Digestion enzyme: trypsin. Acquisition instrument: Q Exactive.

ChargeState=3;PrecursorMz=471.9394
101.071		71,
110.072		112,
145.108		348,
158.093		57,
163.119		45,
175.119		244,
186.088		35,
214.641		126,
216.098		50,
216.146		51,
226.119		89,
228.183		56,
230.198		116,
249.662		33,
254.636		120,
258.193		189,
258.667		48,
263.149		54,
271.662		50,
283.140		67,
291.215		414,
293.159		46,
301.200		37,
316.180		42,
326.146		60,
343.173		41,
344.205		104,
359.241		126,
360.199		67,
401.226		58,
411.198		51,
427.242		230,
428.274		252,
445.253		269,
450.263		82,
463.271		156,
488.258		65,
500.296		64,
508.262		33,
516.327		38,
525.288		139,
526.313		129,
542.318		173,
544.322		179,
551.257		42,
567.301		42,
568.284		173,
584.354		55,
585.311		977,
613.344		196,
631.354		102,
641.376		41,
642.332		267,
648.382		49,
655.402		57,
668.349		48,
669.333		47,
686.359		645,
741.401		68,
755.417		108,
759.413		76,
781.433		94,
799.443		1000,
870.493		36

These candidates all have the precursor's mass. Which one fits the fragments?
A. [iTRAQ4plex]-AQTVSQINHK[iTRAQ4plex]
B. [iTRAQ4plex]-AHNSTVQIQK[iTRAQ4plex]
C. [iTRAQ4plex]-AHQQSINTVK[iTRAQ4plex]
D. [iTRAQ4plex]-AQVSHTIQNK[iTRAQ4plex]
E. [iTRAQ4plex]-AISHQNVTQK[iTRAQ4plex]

Candidate A: [iTRAQ4plex]-AQTVSQINHK[iTRAQ4plex].

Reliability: 0.99
What each peak is: 291.215: y1 | 428.274: y2 | 214.641: y2^2+ | 542.318: y3 | 271.662: y3^2+ | 655.402: y4 | 870.493: y6 | 216.146: b1 | 344.205: b2 | 445.253: b3 | 544.322: b4 | 631.354: b5 | 759.413: b6 | 525.288: y3-17 | 263.149: y3-17^2+ | 427.242: b3-18 | 526.313: b4-18 | 613.344: b5-18 | 741.401: b6-18 | 516.327: a4 | 101.071: Imm-Q | 110.072: Imm-H | 145.108: cleaved tag